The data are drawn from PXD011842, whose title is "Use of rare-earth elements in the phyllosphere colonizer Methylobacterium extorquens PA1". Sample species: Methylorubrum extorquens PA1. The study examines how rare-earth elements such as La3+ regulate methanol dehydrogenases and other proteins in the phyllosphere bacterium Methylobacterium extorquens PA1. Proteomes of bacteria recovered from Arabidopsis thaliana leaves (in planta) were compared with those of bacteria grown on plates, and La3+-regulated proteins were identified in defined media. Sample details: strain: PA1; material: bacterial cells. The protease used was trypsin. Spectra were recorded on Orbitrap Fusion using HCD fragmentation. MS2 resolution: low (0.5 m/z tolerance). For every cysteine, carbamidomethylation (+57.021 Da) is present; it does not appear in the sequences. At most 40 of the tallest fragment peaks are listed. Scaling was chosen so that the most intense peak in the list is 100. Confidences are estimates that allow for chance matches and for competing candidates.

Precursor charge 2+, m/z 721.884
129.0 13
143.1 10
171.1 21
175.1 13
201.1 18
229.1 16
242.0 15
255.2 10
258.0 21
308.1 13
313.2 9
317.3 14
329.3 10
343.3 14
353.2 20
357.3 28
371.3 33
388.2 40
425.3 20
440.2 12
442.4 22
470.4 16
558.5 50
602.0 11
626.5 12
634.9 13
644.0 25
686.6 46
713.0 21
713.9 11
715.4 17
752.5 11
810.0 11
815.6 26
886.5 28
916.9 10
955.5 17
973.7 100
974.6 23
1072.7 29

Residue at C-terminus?
That is arginine (R).

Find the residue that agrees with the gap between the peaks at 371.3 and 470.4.
Peak-to-peak difference 99.1; matches valine (V), residue mass 99.1.

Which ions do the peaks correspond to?
175.1 y1+, 317.3 y3+, 388.2 y4+, 558.5 y6+, 686.6 y7+, 815.6 y8+, 886.5 y9+, 973.7 y10+, 1072.7 y11+, 171.1 b2+, 242.0 b3+, 371.3 b4+, 470.4 b5+, 955.5 y10-H2O+, 353.2 b4-H2O+, 143.1 a2+, 343.3 a4+, 442.4 a5+, 713.0 precursor-H2O++, 974.6 y10+ isotope

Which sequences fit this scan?
LGAEVSAEQGIAAAR
Reliability: confident

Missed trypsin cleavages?
No, none.

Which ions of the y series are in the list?
y1, y3, y4, y6, y7, y8, y9, y10 and y11.

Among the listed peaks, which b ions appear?
b2, b3, b4 and b5.